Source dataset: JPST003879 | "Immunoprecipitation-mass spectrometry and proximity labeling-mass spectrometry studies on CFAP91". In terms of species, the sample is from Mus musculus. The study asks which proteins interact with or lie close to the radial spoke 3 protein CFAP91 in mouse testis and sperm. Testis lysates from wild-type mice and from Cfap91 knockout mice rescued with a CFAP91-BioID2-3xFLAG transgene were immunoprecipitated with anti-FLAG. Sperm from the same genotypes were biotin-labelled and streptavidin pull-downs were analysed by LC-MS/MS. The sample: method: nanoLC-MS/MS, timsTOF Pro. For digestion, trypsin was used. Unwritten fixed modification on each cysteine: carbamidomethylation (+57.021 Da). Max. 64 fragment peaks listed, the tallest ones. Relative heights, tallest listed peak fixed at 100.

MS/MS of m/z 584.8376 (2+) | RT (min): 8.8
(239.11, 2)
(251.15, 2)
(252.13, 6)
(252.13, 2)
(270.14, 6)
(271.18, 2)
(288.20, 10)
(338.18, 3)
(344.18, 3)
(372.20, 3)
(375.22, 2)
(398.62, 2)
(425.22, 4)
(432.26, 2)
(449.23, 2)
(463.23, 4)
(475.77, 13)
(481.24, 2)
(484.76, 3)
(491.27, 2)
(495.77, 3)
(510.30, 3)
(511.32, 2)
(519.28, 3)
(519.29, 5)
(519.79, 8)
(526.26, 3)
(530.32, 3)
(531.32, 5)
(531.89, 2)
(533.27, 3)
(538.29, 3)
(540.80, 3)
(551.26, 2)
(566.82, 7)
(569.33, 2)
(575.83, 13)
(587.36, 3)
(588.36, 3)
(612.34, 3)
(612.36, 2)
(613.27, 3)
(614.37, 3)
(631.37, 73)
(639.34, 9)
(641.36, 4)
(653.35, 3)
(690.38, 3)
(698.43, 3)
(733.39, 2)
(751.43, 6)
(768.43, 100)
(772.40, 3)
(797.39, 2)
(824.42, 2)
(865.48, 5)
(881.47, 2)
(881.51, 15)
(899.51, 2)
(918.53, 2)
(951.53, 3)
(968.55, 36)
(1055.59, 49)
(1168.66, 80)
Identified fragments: y2 at 288.20, y5 at 631.37, y6 at 768.43, y7 at 881.51, y8 at 968.55, y9 at 1055.59, b5 at 538.29, b6 at 639.34, b8 at 881.47, y2-NH3 at 271.18, y8-NH3 at 951.53, y8-H2O^2 at 475.77, y9-H2O^2 at 519.29, b3-H2O at 270.14, a5 at 510.30, precursor-H2O^2 at 575.83, precursor at 1168.66, internal HT at 239.11, internal SLH at 338.18, internal TLE at 344.18, internal HTLE at 481.24
Proposed peptides: {"LSSLHTLELR": "99%"}
Mods: none | Calculated mass: 1167.6612 Da | Cleavages seen: 7 of 9 | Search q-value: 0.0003 | From protein: Leucine-rich repeat-containing protein 23 (Lrrc23, O35125) | Taxon: Mus musculus | Measured neutral mass: 1167.661 Da | Residues the ladder does not order: L7-E8, L9-R10